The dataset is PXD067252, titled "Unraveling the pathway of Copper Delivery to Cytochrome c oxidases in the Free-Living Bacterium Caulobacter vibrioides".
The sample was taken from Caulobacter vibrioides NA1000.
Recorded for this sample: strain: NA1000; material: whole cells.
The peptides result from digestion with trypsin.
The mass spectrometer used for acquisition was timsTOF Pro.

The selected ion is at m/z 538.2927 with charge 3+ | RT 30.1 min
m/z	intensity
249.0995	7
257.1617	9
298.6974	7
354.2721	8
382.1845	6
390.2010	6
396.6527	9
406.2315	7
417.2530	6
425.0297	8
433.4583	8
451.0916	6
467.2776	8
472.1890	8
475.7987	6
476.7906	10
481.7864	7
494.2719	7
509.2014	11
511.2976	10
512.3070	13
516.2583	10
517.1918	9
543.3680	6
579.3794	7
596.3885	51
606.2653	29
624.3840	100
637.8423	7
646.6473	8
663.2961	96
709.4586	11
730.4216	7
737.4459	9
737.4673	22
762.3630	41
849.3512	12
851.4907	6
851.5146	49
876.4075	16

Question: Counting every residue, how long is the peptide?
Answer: 15 residues in total.

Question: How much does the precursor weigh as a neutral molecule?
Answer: Neutral mass: 1611.856 Da; formula: (m/z − 1.00728) × 3.

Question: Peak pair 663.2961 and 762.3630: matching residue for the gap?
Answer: Here the gap is 99.0669, a match for valine (V) with its residue mass of 99.0684.

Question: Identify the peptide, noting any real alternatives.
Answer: RPTVGLLNVGSEDQK
Confidence: almost certain, 99%
Competing matches: none

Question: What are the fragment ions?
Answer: y3+ at 390.2010, y5+ at 606.2653, y6+ at 663.2961, y7+ at 762.3630, y8+ at 876.4075, b5+ at 511.2976, b6+ at 624.3840, b7+ at 737.4673, b8+ at 851.5146, b9++ at 475.7987, y2-H2O+ at 257.1617, b5-NH3+ at 494.2719, b8-H2O++ at 417.2530, b9-NH3++ at 467.2776, a6+ at 596.3885

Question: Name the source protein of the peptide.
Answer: Phosphate acyltransferase (plsX, Q9A8I5), residues 176 to 190.

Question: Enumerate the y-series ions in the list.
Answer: y3, y5, y6, y7 and y8.

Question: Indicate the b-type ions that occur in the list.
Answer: b5, b6, b7, b8 and b9.

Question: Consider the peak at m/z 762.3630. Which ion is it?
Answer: The peak at m/z 762.3630 is assigned to y7+, which represents the last 7 residues (VGSEDQK), charge 1+.